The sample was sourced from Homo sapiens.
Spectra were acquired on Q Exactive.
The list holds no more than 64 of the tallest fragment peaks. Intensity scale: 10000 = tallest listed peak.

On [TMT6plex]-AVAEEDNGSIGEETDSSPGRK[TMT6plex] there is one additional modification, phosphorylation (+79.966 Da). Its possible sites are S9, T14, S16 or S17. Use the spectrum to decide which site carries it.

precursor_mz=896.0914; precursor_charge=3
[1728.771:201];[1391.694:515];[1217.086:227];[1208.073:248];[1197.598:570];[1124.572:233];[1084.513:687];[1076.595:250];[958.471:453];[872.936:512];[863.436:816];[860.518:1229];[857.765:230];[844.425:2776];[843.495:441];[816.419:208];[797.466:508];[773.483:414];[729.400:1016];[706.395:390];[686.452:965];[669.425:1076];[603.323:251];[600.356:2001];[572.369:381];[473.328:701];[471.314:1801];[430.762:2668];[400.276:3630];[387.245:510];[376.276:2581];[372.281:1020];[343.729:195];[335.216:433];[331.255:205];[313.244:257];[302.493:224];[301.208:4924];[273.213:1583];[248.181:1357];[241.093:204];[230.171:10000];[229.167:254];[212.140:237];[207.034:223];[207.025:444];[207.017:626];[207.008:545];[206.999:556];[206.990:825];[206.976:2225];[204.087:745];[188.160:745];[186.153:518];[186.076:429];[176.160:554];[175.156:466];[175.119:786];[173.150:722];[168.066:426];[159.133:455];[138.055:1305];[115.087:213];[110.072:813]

Modification site S9, peptide [TMT6plex]-AVAEEDNGS[Phospho]IGEETDSSPGRK[TMT6plex]. The ion evidence from y(9)++ at 603.323, y(8)+ at 1076.595 and y(11)+ at 1391.694 matches a modified S9 and not a modification on T14. When tested against y(6)++ at 430.762, y(6)+ at 860.518 and y(11)+ at 1391.694, the placement at S9 holds and the placement at S16 does not. Agreement with y(6)++ at 430.762, y(6)+ at 860.518 and y(11)+ at 1391.694 is found for S9 but not for S17.

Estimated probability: 99%
Peak annotations: 230.171 cleaved tag | 273.213 a(1)+ | 301.208 b(1)+ | 335.216 y(4)-NH3++ | 343.729 y(4)++ | 372.281 a(2)+ | 376.276 y(1)+ | 387.245 y(5)++ | 400.276 b(2)+ | 430.762 y(6)++ | 471.314 b(3)+ | 572.369 y(3)-NH3+ | 600.356 b(4)+ | 603.323 y(9)++ | 669.425 y(4)-NH3+ | 686.452 y(4)+ | 729.400 b(5)+ | 773.483 y(5)+ | 843.495 y(6)-NH3+ | 844.425 b(6)+ | 860.518 y(6)+ | 863.436 precursor-H3PO4+++ | 872.936 y(15)-H3PO4++ | 958.471 b(7)+ | 1076.595 y(8)+ | 1084.513 b(9)-H3PO4+ | 1197.598 b(10)-H3PO4+ | 1391.694 y(11)+